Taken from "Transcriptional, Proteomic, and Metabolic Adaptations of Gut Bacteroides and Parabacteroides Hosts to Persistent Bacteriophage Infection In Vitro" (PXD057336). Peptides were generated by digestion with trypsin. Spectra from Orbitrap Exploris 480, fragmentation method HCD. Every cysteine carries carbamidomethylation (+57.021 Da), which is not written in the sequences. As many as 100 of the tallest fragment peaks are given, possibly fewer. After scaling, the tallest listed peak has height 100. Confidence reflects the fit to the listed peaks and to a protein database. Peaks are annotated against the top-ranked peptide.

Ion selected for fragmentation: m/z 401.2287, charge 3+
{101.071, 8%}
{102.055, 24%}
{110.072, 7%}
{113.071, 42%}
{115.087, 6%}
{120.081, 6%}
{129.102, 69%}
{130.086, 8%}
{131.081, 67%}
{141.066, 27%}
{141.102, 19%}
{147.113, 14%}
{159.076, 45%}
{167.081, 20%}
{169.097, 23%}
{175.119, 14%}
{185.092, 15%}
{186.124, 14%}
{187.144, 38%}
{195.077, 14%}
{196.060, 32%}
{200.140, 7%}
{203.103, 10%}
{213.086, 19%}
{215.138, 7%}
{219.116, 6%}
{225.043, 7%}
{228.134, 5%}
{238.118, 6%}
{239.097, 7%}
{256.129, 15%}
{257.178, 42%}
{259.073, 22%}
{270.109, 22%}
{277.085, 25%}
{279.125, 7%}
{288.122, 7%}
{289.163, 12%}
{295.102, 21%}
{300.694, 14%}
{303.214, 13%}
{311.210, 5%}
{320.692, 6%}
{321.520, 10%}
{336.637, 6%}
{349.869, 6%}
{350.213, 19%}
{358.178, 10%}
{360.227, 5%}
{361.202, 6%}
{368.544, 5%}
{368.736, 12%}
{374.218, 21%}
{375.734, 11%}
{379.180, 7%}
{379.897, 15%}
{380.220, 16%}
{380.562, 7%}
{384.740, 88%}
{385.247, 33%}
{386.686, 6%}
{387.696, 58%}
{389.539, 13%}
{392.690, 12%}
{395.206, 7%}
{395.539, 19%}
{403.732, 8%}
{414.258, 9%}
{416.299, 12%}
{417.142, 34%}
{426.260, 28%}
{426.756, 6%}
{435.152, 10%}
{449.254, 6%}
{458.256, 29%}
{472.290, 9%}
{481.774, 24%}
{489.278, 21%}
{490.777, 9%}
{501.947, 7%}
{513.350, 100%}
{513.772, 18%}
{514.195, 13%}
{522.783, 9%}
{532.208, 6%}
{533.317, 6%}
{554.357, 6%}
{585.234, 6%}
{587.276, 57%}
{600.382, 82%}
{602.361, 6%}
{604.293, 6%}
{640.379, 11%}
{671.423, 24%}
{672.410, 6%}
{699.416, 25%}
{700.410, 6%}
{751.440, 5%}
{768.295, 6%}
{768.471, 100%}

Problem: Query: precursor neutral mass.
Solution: That works out to 1200.664 Da: (m/z − 1.00728) × 3.

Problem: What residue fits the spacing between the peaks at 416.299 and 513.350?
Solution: The gap comes to 97.051. The residue that fits is proline (P), residue mass 97.053.

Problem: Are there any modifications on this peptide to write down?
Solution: Yes, it has oxidation on M1.

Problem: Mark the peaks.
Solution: {"147.113": "y1", "303.214": "y2", "416.299": "y3", "513.350": "y4", "257.178": "y4^2", "600.382": "y5", "300.694": "y5^2", "414.258": "y7^2", "129.102": "y1-H2O", "130.086": "y1-NH3", "200.140": "y3-NH3^2", "379.897": "precursor-CH4SO^3"}

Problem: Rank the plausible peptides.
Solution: M(ox)NIINSPIRK
Probability correct: 0.98
Not ruled out: n/a

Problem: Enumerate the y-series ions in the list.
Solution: y1, y2, y3, y4, y5 and y7.

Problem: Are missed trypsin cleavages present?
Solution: 1 altogether: after R9.

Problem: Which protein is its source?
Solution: Oligosaccharide flippase family protein (B5F32_15420, A0A1Y4I8N3, Parabacteroides distasonis), residues 1 to 10.

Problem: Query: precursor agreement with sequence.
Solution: Error in ppm: -0.5 (calculated m/z 401.2289).